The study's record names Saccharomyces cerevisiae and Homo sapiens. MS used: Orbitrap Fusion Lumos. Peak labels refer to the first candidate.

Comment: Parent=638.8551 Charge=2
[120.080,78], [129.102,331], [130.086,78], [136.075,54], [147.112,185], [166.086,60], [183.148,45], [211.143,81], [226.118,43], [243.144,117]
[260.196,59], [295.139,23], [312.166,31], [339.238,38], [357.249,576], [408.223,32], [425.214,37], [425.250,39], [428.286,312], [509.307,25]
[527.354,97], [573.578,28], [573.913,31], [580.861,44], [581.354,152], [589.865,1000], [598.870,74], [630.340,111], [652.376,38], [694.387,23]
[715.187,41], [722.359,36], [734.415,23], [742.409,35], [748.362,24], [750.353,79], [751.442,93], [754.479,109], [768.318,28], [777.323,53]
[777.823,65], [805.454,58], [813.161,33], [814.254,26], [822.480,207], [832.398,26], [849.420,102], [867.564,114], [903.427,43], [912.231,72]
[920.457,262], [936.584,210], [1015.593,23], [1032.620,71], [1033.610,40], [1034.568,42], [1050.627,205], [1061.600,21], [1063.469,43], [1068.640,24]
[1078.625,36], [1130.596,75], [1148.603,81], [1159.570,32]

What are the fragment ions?
147.112 is y1 +K, 260.196 is y2 +L, 357.249 is y3 +P, 428.286 is y4 +A, 527.354 is y5 +V, 754.479 is y7 +NI, 867.564 is y8 +L, 1034.568 is y9 +S[Phospho], 1148.603 is y10 +N, 243.144 is b2 +KN, 750.353 is b6, 849.420 is b7 +V, 425.214 is b7++, 920.457 is b8 +A, 1130.596 is b10 +PL, 129.102 is y1-H2O, 130.086 is y1-NH3, 339.238 is y3-H2O, 936.584 is y9-H3PO4, 1050.627 is y10-H3PO4, 226.118 is b2-NH3, 312.166 is b3-H3PO4, 425.250 is b4-H3PO4, 652.376 is b6-H3PO4, 751.442 is b7-H3PO4, 832.398 is b7-NH3, 822.480 is b8-H3PO4, 903.427 is b8-NH3, 1032.620 is b10-H3PO4, 722.359 is a6, 589.865 is precursor-H3PO4++, 630.340 is precursor-NH3++, 183.148 is PL-CO internal, 211.143 is PL internal, 1033.610 is b10-H3PO4 isotope

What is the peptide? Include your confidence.
  KNS[Phospho]LNIVAPLK	99%

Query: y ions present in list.
y1, y2, y3, y4, y5, y7, y8, y9 and y10.